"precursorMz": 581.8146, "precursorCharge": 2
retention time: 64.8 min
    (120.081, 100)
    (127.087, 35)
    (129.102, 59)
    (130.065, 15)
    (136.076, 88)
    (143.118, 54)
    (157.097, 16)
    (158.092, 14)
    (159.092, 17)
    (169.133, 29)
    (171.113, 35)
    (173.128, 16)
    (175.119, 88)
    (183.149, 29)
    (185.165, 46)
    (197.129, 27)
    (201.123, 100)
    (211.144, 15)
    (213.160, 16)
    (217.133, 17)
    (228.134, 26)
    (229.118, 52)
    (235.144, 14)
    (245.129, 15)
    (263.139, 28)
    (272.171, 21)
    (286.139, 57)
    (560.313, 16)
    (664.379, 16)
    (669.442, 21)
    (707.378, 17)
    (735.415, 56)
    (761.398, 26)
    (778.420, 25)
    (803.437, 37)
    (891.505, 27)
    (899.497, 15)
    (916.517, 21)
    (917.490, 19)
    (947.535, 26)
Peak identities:
201.123 → a_2
120.081 → imm(F)
175.119 → y_1
286.139 → b_3
229.118 → b_2
228.134 → int GVA
761.398 → y_6-NH3
778.420 → y_6
917.490 → y_8-NH3
707.378 → y_5
560.313 → y_4
158.092 → y_1-NH3
Proposed peptide: DLGVAFDK(+43.01)VR 90%
Mods: carbamylation on K8
Mass error: +0.4 ppm
Share of listed intensity explained: 40%
Backbone bonds with an ion: 6 of 9
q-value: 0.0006
Protein: Uncharacterized protein (PTSG_03239, F2U4M0)
Location: 179-188
Protein's organism: Salpingoeca rosetta
Order not fixed by the main ion series: D1-L2, D7-V9

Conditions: Proteolysis: trypsin.